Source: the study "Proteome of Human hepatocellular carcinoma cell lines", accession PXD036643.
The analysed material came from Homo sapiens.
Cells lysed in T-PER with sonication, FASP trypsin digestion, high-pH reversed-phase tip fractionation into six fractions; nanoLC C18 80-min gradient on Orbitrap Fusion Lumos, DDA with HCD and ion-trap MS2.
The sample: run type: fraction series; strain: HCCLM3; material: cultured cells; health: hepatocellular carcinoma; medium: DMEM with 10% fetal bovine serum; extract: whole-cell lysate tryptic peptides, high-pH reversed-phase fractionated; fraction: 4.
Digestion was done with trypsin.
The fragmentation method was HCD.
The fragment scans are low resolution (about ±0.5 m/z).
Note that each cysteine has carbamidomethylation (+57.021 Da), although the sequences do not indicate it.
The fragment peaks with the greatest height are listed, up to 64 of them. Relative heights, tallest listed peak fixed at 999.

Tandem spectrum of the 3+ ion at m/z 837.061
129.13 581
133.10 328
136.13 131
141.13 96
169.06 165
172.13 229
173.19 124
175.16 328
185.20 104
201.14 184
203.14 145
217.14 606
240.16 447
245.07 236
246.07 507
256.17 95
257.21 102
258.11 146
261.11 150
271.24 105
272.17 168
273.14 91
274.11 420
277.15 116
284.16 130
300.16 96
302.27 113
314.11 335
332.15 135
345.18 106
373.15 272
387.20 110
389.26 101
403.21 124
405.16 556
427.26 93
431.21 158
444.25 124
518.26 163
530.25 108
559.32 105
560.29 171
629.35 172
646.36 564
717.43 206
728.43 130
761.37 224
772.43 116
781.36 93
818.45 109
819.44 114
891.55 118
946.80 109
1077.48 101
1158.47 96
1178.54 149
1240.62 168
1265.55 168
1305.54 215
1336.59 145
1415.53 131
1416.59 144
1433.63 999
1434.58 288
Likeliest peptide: MLCLVAMEKPASTNSDDVRDEK (firm, 99%)
Elemental formula: C102H173N29O38S3
Theoretical neutral mass: 2508.1658 Da
Bond coverage: 14 of 21
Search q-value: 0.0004
Protein match: Glucose-6-phosphate 1-dehydrogenase (G6PD, P11413)
Location: 267-288
Species: Homo sapiens
Cleavage: one end was not made by the enzyme
Order not shown by the fragments: M1-L2, A6-M7, N14-D16, R19-K22
Peak annotations: 1433.63 -> y13; 217.14 -> a2; 129.13 -> y1-H2O; 646.36 -> y5; 405.16 -> b3; 274.11 -> y4 2+; 1434.58 -> y13 isotope; 373.15 -> y3-H2O; 245.07 -> b2; 761.37 -> y6; 629.35 -> y5-NH3; 1265.55 -> y11; 518.26 -> b4; 1178.54 -> y10; 258.11 -> y2-H2O; 1336.59 -> y12; 1416.59 -> y13-NH3; 772.43 -> y14-H2O 2+; 819.44 -> b7; 387.20 -> b3-H2O; 946.80 -> y17 2+; 530.25 -> y4-NH3; 1077.48 -> y9; 781.36 -> y14 2+